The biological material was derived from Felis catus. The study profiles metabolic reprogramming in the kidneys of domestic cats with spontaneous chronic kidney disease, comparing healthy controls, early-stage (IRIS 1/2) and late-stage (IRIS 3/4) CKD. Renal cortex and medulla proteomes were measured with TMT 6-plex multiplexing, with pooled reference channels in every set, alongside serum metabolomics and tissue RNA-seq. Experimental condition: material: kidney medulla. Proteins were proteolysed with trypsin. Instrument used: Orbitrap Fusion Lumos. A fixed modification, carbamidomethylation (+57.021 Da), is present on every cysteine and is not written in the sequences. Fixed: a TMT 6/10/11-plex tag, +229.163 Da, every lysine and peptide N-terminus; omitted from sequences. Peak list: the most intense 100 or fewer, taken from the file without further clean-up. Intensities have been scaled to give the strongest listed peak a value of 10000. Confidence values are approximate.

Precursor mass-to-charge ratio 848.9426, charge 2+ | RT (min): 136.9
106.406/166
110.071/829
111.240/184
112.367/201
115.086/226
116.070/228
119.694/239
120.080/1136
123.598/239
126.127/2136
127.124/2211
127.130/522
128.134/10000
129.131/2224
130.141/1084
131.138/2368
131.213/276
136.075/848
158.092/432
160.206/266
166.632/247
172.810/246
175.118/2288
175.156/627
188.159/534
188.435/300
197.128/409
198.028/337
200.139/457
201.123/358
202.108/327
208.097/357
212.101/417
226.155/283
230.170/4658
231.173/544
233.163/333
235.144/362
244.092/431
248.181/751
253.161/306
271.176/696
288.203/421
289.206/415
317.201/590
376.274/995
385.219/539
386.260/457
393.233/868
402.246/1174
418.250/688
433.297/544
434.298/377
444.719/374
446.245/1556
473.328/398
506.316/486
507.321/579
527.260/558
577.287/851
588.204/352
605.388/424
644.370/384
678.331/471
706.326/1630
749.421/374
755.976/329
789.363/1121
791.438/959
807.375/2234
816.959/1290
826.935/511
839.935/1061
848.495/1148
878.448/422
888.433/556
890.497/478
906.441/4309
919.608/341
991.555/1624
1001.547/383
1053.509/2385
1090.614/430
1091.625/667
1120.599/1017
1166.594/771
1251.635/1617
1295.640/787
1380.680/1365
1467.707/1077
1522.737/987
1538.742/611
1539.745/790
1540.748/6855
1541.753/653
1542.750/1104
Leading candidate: SEMETVFLENLR
How sure: high
Calculated mass: 1695.8705 Da
Mass error: +0.1 ppm
Species: Felis catus
Fragment assignments: 120.080 imm(F), 126.127 reporter ion, 127.124 reporter ion, 127.130 reporter ion, 128.134 reporter ion, 129.131 reporter ion, 130.141 reporter ion, 131.138 reporter ion, 158.092 y(1)-NH3, 175.118 y(1), 201.123 internal-TV, 230.170 tag ion, 231.173 tag ion M+1, 244.092 internal-EN, 271.176 y(2)-NH3, 288.203 y(2), 317.201 b(1), 385.219 y(3)-NH3, 402.246 y(3), 418.250 a(2), 446.245 b(2), 577.287 b(3), 644.370 y(5), 678.331 a(4), 706.326 b(4), 789.363 b(5)-H2O, 791.438 y(6), 807.375 b(5), 839.935 precursor-H2O 2+, 878.448 a(6), 888.433 b(6)-H2O, 906.441 b(6), 991.555 y(8), 1053.509 b(7), 1120.599 y(9), 1166.594 b(8), 1251.635 y(10), 1295.640 b(9), 1380.680 y(11)